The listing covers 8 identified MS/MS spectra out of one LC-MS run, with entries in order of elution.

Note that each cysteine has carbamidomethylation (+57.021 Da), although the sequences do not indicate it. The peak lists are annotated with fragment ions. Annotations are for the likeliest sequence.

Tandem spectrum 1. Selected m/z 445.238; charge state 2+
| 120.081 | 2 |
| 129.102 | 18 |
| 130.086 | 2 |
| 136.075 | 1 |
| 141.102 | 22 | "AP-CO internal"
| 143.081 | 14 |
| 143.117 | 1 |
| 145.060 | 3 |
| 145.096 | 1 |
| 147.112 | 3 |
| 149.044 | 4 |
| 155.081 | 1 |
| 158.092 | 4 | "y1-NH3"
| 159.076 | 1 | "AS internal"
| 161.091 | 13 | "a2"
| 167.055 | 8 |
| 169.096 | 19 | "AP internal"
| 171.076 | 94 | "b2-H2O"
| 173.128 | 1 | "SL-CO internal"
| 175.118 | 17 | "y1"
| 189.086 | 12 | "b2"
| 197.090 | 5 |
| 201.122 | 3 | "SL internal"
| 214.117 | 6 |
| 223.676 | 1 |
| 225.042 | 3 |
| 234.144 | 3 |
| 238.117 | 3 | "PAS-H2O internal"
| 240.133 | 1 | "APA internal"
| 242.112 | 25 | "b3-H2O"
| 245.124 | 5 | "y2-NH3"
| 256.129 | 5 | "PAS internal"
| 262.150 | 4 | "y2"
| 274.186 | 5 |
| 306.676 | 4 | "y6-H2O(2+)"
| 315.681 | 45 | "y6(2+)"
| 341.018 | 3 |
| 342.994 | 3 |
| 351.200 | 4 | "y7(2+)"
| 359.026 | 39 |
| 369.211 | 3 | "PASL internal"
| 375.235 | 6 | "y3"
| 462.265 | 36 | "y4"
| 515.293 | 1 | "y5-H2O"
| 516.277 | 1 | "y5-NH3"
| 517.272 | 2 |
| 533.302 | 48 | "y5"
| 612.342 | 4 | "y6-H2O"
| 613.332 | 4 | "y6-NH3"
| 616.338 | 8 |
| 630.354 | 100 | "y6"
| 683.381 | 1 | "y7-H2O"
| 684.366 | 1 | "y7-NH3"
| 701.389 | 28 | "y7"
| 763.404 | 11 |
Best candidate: STAPASLSR (confidence 99%)
Formula: C36H64N12O14
Intensity explained: 78%
Cleavages seen: 7 of 8
Taxon: Mus musculus
Residues the ladder does not order: S1-T2

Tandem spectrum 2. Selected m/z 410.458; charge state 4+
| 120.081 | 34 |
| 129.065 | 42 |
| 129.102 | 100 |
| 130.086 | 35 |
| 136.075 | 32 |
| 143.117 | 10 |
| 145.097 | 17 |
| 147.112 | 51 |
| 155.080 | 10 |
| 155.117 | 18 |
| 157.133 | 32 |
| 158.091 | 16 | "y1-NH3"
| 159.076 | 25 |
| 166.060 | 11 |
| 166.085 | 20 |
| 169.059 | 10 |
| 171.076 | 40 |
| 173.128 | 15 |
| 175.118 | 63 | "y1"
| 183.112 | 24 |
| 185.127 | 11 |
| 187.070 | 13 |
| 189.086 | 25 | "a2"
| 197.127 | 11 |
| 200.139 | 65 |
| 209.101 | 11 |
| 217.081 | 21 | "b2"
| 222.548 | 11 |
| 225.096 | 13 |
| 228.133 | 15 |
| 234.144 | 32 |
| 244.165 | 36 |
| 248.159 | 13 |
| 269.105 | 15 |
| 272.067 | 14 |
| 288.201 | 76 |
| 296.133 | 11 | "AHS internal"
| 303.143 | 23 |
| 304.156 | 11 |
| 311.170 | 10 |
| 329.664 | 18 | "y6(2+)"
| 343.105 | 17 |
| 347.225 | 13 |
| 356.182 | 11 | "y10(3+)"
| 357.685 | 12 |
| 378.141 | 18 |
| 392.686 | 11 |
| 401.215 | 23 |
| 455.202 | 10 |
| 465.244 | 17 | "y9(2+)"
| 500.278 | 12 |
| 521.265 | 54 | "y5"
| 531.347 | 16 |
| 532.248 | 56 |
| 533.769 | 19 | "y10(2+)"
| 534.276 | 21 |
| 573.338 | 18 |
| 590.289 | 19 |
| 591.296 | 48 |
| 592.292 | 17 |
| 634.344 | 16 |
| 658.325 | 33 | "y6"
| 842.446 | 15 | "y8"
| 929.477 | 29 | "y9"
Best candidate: TDALTAHSAIHGTTSR (confidence 90%)
Formula: C67H111N23O25
Intensity explained: 21%
Cleavages seen: 7 of 15
Taxon: Mus musculus
Residues the ladder does not order: T1-D2, A3-A6, A9-I10, G12-S15

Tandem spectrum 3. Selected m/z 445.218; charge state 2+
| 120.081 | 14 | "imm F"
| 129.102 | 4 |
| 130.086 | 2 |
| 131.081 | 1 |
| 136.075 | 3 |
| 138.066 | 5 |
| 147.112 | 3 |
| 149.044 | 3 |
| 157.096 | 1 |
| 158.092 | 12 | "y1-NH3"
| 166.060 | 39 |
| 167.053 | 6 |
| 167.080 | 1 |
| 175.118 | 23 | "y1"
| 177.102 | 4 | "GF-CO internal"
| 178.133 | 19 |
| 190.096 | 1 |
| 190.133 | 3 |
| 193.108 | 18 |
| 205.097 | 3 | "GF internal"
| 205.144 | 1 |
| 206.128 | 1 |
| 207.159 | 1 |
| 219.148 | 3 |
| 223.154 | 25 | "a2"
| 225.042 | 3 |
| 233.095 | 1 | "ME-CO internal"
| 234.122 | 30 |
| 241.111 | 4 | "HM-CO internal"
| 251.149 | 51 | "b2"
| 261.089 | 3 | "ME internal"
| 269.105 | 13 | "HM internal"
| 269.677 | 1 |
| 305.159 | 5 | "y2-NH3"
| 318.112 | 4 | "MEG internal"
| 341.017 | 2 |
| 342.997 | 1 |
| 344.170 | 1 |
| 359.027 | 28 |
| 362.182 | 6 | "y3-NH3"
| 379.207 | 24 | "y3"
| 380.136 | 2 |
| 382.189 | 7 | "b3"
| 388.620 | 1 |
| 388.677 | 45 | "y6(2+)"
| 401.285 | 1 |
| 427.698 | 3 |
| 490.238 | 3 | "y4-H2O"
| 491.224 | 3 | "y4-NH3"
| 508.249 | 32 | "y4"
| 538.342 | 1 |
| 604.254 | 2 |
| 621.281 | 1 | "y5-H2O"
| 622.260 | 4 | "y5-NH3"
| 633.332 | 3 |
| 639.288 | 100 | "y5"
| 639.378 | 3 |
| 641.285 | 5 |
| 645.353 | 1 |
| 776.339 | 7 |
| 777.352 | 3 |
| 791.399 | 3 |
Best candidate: LHMEGFR (confidence 99%)
Formula: C39H60N12O10S
Intensity explained: 64%
Cleavages seen: 5 of 6
Taxon: Mus musculus
Residues the ladder does not order: G5-F6

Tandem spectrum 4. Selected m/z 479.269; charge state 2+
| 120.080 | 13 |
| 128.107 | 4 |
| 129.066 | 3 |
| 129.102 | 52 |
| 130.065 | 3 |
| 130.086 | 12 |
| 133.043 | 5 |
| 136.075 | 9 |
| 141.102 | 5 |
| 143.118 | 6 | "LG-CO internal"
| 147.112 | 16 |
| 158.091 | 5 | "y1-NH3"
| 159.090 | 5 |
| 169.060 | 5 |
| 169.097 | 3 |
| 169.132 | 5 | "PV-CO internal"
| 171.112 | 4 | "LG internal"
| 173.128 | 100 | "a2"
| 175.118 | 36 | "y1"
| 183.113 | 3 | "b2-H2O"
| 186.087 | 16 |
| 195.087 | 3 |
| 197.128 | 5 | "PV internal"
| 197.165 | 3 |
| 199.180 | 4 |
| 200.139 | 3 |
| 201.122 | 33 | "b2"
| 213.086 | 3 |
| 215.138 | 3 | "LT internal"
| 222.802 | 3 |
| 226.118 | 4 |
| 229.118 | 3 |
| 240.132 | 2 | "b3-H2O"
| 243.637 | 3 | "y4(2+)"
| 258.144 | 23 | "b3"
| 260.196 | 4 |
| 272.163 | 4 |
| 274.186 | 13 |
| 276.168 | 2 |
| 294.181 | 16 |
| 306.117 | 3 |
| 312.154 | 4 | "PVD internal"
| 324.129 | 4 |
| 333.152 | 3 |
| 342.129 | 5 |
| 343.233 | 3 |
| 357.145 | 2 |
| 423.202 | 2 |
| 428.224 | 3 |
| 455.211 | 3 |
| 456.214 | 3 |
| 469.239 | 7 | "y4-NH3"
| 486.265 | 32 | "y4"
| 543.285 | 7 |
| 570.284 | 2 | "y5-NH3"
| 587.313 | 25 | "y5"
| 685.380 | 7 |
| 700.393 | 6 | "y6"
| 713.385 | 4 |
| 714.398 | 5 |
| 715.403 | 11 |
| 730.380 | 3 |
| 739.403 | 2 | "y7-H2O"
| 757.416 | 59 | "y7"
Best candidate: SLGLTPVDR (confidence 99%)
Formula: C41H72N12O14
Intensity explained: 56%
Cleavages seen: 5 of 8
Taxon: Mus musculus
Residues the ladder does not order: S1-L2, P6-D8

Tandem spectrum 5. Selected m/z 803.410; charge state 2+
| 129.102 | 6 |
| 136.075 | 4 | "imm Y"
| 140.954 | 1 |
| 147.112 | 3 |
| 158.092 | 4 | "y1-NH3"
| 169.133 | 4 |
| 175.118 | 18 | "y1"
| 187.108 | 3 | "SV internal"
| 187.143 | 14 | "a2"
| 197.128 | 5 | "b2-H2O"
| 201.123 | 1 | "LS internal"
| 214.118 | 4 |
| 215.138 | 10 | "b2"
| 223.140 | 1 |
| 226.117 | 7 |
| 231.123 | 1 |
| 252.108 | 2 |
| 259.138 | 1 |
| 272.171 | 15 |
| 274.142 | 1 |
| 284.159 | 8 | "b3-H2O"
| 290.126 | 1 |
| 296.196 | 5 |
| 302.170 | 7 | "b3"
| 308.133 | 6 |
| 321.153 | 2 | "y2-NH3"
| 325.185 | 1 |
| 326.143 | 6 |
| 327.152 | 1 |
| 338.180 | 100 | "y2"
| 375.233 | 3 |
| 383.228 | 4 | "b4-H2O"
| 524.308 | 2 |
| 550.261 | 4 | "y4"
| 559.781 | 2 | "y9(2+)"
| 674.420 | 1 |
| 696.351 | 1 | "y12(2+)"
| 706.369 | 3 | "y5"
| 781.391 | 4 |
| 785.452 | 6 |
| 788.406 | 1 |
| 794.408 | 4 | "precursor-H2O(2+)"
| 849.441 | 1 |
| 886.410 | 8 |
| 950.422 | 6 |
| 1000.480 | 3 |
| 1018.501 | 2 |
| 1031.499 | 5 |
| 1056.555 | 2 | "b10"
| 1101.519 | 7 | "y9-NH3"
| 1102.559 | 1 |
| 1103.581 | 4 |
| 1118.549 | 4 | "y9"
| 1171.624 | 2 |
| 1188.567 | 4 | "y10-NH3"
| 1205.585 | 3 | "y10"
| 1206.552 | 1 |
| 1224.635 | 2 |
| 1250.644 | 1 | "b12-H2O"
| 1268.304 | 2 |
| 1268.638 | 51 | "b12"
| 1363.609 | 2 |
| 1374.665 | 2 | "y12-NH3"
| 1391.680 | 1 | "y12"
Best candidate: TLSVSPSVERPDYR (confidence 99%)
Formula: C69H112N20O24
Intensity explained: 68%
Cleavages seen: 8 of 13
Taxon: Mus musculus
Residues the ladder does not order: T1-L2, P6-E9, P11-D12

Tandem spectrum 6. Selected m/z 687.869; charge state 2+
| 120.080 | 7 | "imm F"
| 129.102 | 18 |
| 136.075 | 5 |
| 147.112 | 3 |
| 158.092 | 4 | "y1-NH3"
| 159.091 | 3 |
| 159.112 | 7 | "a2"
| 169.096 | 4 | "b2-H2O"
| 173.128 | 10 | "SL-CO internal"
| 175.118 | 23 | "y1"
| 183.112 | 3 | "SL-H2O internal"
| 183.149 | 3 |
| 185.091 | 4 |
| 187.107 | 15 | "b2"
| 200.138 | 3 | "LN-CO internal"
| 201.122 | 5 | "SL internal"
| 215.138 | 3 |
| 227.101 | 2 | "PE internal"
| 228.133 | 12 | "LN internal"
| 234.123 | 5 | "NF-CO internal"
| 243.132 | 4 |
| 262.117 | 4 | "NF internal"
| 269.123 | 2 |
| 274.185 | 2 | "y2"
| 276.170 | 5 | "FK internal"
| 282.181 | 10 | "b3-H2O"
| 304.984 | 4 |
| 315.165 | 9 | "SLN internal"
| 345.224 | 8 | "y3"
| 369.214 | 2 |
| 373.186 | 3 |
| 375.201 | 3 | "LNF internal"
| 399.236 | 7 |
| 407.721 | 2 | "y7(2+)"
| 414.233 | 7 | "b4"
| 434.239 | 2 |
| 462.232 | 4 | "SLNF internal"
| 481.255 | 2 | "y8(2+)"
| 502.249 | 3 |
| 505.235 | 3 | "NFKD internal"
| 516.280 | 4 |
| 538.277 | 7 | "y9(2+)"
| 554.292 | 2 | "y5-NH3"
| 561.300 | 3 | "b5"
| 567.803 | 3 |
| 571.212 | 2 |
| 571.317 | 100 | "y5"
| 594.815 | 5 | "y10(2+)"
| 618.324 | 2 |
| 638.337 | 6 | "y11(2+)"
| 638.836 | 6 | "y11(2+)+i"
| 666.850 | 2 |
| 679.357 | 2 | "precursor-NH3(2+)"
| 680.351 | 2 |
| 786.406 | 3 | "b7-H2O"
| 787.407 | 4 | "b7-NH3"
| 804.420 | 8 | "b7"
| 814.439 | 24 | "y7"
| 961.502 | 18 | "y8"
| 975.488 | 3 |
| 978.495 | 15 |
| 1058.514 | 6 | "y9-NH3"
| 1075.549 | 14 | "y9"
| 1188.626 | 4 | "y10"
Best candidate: VSLNFKDPEAVR (confidence 99%)
Formula: C61H99N17O19
Intensity explained: 79%
Cleavages seen: 9 of 11
Taxon: Mus musculus
Residues the ladder does not order: K6-D7, P8-E9

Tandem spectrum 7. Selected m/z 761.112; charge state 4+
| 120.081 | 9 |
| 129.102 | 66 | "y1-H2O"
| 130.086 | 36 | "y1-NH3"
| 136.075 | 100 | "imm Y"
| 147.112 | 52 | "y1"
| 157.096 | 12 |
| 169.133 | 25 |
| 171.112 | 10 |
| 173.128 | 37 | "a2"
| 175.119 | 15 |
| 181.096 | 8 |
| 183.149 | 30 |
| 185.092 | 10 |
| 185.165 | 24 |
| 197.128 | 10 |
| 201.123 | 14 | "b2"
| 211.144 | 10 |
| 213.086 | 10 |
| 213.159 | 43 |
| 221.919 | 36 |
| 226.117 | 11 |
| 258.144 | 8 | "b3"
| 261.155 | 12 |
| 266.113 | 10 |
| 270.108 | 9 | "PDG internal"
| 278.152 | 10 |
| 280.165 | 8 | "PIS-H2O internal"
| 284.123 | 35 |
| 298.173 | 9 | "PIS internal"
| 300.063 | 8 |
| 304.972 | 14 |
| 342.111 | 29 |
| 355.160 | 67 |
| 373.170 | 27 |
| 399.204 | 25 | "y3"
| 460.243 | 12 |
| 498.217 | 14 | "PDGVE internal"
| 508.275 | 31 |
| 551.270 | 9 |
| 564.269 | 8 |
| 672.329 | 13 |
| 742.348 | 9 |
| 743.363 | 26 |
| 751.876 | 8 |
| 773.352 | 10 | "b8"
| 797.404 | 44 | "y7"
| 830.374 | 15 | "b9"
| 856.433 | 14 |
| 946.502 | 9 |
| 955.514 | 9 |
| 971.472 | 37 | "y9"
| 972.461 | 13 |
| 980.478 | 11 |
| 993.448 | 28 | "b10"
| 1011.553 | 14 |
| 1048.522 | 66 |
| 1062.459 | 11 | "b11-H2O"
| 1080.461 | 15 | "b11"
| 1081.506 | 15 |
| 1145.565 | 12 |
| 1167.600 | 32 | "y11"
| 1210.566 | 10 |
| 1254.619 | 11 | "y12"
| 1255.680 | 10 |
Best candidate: SLGYHSGAGYSPDGVEPISPVSSPSLTHDK (confidence 90%)
Formula: C133H201N35O47
Intensity explained: 43%
Cleavages seen: 12 of 29
Taxon: Mus musculus
Residues the ladder does not order: S1-L2, Y4-A8, P12-I18, P20-V21, P24-T27, H28-D29

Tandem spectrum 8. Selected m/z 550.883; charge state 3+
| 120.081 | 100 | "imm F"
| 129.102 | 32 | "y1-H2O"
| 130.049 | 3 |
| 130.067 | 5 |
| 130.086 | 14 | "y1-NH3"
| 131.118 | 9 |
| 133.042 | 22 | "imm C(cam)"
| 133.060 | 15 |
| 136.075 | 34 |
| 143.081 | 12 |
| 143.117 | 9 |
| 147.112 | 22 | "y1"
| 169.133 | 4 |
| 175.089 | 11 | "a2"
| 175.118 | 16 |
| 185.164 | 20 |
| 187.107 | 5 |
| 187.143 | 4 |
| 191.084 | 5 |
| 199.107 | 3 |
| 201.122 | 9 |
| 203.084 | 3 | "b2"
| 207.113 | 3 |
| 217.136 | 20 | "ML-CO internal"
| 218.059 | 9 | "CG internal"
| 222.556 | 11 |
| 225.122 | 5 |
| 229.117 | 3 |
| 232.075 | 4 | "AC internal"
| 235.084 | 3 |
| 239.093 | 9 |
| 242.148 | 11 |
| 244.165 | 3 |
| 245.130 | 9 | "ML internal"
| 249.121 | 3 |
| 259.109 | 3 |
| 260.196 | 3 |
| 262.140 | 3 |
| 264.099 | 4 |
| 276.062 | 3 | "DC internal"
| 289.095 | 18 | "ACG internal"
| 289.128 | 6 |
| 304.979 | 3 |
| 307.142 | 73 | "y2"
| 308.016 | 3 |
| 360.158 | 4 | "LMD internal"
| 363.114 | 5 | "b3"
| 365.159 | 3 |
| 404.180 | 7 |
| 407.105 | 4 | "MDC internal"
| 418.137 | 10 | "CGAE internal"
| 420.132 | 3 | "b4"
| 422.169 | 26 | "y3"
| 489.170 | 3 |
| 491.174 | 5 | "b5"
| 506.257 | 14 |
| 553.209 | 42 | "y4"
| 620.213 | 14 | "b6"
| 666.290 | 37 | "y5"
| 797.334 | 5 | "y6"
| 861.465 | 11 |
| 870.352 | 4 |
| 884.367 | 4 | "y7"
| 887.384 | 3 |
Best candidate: MACGAEFSMLMDCK (confidence 99%)
Formula: C66H107N17O22S5
Intensity explained: 65%
Cleavages seen: 12 of 13
Taxon: Mus musculus
Residues the ladder does not order: M1-A2

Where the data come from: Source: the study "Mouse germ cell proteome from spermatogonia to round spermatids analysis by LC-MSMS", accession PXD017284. Sample organism: Mus musculus. Recorded for this sample: material: male germ cells; fraction: fraction 2. Proteolysis was carried out with trypsin. Recorded with HCD fragmentation (instrument: Q Exactive HF).